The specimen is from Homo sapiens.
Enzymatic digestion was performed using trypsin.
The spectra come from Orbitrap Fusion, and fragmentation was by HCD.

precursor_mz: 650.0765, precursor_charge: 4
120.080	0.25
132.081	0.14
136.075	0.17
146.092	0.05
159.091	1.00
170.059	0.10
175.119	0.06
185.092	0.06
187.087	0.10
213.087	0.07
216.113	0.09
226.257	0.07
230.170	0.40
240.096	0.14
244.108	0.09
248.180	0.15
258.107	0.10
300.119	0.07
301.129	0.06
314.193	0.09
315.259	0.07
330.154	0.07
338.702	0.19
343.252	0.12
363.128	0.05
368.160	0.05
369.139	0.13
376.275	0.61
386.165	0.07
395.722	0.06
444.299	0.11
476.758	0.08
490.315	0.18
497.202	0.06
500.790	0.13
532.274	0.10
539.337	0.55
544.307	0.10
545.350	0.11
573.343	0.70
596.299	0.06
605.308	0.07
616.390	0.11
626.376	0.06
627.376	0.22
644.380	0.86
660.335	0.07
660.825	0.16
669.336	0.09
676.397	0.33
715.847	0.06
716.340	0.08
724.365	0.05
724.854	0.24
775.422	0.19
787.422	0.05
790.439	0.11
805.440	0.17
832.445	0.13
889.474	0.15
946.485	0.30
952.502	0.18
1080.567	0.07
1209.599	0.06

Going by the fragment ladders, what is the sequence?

The 4+ precursor at m/z 650.0765 corresponds to a neutral mass of 2596.277 Da.

y ions read from the C-terminal end; the starting point is water plus a proton (19.018):
y1 376.275: +357.257 = K(+229.16)
y2 539.337: +163.062 = Y
y3 676.397: +137.060 = H
y4 805.440: +129.043 = E
y5 952.502: +147.062 = F
y6 1080.567: +128.065 = Q
y7 1209.599: +129.032 = E
From the end of the y ladder to the whole peptide (MH+): 1387.69 = an open gap

b ions: N-terminus first, starting mass one proton (1.007):
b1 343.252: +342.245 = L/I with the terminal +229.16
b2 444.299: +101.047 = T
b3 573.343: +129.044 = E
b4 644.380: +71.037 = A
b5 775.422: +131.042 = M
b6 832.445: +57.023 = G
b? 946.485: +114.040 = tentatively N, or G + G

Across the two ladders, b 946.485 to the complement of y 1209.599: 442.21 = an open gap

Sequence with mass gaps: (+229.16)-LTEAMG<gap 114.040><gap 442.21>EQFEHYK(+229.16). Leu and Ile weigh the same, so both are written L.

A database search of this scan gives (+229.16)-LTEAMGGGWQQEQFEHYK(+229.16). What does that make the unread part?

The gap of 114.040 is GG, calculated 114.043.
The gap of 442.21 is WQQ, calculated 442.196.
Its calculated mass is 2596.279 Da, and the precursor gives 2596.277.

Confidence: very strong, 99%
Ion assignments: 120.080 -> immonium F; 136.075 -> immonium Y; 159.091 -> immonium W; 216.113 -> int(GW-CO); 230.170 -> tag ion; 240.096 -> int(QE-H2O); 244.108 -> int(GW); 258.107 -> int(QE); 301.129 -> int(HY); 315.259 -> a1; 338.702 -> y3++; 343.252 -> b1; 376.275 -> y1; 386.165 -> int(QQE); 444.299 -> b2; 476.758 -> y5++; 532.274 -> y6-NH3++; 539.337 -> y2; 545.350 -> a3; 573.343 -> b3; 596.299 -> y7-H2O++; 605.308 -> y7++; 616.390 -> a4; 626.376 -> b4-H2O; 644.380 -> b4; 660.335 -> y8-H2O++; 660.825 -> y8-NH3++; 669.336 -> y8++; 676.397 -> y3; 724.365 -> y9-H2O++; 724.854 -> y9-NH3++; 775.422 -> b5; 787.422 -> y4-H2O; 805.440 -> y4; 832.445 -> b6; 946.485 -> b8; 952.502 -> y5; 1080.567 -> y6; 1209.599 -> y7